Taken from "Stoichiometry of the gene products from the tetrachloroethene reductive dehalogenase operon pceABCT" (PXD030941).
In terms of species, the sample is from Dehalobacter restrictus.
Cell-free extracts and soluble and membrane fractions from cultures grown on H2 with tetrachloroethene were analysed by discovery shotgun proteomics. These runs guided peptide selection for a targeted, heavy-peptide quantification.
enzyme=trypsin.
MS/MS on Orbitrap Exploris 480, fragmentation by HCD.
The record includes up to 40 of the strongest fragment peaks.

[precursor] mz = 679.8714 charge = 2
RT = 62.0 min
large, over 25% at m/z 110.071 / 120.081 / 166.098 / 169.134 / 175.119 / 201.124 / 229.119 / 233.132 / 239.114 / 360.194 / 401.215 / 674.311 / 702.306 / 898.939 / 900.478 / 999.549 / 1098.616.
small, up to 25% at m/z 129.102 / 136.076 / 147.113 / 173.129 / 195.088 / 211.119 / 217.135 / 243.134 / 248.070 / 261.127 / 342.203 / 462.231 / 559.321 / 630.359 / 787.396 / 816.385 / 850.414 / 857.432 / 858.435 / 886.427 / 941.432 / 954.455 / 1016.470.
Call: M[Oxidation]IVVILPDTGER, firm
PTMs: oxidation on M1 | Chemical formula: C59H103N15O19S | Matched intensity: 27% | Source protein: Cysteine synthase (cysK, A0A857DJE8) | Position in protein: 288-299 | Residues whose order the peaks leave open: M1-I2, P7-D8, T9-E11
Marked peaks: 175.119 y1, 233.132 a2, 261.127 b2, 360.194 b3, 462.231 y4, 674.311 y6, 787.396 y7, 900.478 y8, 999.549 y9, 1098.616 y10